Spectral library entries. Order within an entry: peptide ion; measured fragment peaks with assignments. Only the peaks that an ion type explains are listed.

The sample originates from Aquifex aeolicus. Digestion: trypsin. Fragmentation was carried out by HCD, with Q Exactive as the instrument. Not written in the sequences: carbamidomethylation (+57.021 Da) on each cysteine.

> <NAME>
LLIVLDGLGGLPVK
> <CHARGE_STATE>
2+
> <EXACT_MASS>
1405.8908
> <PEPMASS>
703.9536
169.13 | 8 internal-PV-CO; 185.16 | 23 internal-IV-CO; 197.13 | 15 internal-PV; 199.18 | 60 a2; 201.12 | 27 internal-LD-CO
213.16 | 20 internal-IV; 227.17 | 100 b2; 228.13 | 7 internal-GLG; 229.12 | 14 internal-LD; 326.24 | 17 internal-LIV
340.26 | 40 b3; 343.23 | 50 y3; 411.33 | 8 a4; 439.33 | 19 b4; 513.34 | 6 y5
570.36 | 23 y6; 740.47 | 36 y8; 855.49 | 51 y9; 968.57 | 76 y10; 1067.64 | 59 y11
1180.73 | 27 y12
$$$$
Chance of being right: 99%

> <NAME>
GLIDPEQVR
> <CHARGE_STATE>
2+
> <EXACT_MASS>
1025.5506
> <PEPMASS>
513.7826
171.11 | 15 b2; 175.12 | 5 y1; 201.12 | 9 internal-ID-CO; 227.10 | 1 internal-PE; 229.12 | 10 internal-ID
274.19 | 1 y2; 284.20 | 3 b3; 314.67 | 25 y5^2; 355.16 | 2 internal-PEQ; 372.19 | 2 y6^2
399.22 | 2 b4; 402.25 | 5 y3; 531.29 | 4 y4; 611.32 | 3 y5-NH3; 628.34 | 100 y5
726.35 | 2 y6-NH3; 743.37 | 32 y6; 856.45 | 12 y7
$$$$
Chance of being right: 99%

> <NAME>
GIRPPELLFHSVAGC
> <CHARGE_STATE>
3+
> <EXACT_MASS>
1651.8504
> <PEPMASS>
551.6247
171.11 | 16 b2; 179.05 | 100 y1; 236.07 | 52 y2; 438.77 | 14 b8^2; 580.83 | 43 b10^2
615.34 | 59 b11-H2O^2; 624.35 | 77 b11^2; 650.37 | 35 b6; 664.88 | 36 b12-H2O^2; 673.89 | 14 b12^2
709.40 | 28 b13^2; 763.45 | 15 b7; 876.54 | 27 b8; 1023.60 | 46 b9
$$$$
Chance of being right: 99%

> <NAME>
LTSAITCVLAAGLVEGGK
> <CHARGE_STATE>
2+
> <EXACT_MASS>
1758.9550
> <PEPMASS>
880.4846
187.14 | 11 a2; 197.13 | 17 b2-H2O; 215.14 | 26 b2; 261.16 | 22 y3; 284.16 | 23 b3-H2O
345.21 | 11 a4; 355.20 | 50 b4-H2O; 372.19 | 9 y4-H2O; 373.21 | 42 b4; 390.20 | 20 y4
458.30 | 10 a5; 468.28 | 9 b5-H2O; 486.29 | 11 b5; 489.27 | 15 y5; 659.37 | 41 y7
730.41 | 45 y8; 801.45 | 57 y9; 914.53 | 55 y10; 1013.60 | 35 y11; 1173.63 | 49 y12
1274.68 | 100 y13; 1387.76 | 21 y14; 1458.79 | 9 y15
$$$$
Chance of being right: 99%

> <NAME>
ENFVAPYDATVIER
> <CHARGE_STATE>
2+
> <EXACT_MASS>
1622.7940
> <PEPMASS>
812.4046
175.12 | 4 y1; 185.16 | 1 internal-VI-CO; 213.16 | 1 internal-VI; 216.10 | 1 a2; 219.15 | 4 internal-FV-CO
226.08 | 8 b2-H2O; 234.12 | 2 internal-NF-CO; 244.09 | 27 b2; 247.14 | 3 internal-FV; 262.12 | 3 internal-NF
304.16 | 2 y2; 318.18 | 2 internal-FVA; 361.19 | 3 internal-NFV; 363.16 | 2 a3; 373.15 | 19 b3-H2O
376.15 | 2 internal-PYD; 391.16 | 31 b3; 417.24 | 3 y3; 432.22 | 2 internal-NFVA; 472.22 | 7 b4-H2O
490.23 | 6 b4; 516.31 | 1 y4; 532.27 | 7 y9^2; 561.27 | 3 b5; 567.79 | 2 y10^2
617.36 | 2 y5; 688.40 | 13 y6; 803.42 | 5 y7; 966.50 | 4 y8; 1045.53 | 2 y9-H2O
1046.51 | 1 y9-NH3; 1063.54 | 100 y9; 1116.56 | 1 y10-H2O; 1117.56 | 2 y10-NH3; 1134.58 | 56 y10
1233.64 | 15 y11; 1380.71 | 4 y12
$$$$
Chance of being right: 99%

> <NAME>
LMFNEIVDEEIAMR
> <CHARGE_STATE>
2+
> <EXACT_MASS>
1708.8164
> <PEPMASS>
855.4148
175.12 | 10 y1; 217.14 | 40 a2; 244.09 | 10 internal-NE; 245.13 | 29 b2; 262.12 | 16 internal-FN
306.16 | 5 y2; 357.18 | 10 internal-NEI; 377.20 | 13 y3; 391.16 | 22 internal-FNE; 393.16 | 4 internal-MFN
489.22 | 5 b4-NH3; 490.28 | 8 y4; 504.24 | 7 internal-FNEI; 522.20 | 7 internal-MFNE; 618.26 | 9 b5-NH3
635.29 | 12 b5; 748.37 | 26 b6; 863.39 | 54 y7; 962.46 | 100 b8; 1075.54 | 60 y9
1186.57 | 5 y10-H2O; 1204.59 | 26 y10; 1301.61 | 4 y11-NH3; 1318.63 | 34 y11; 1448.67 | 5 y12-NH3
1465.70 | 30 y12
$$$$
Chance of being right: 99%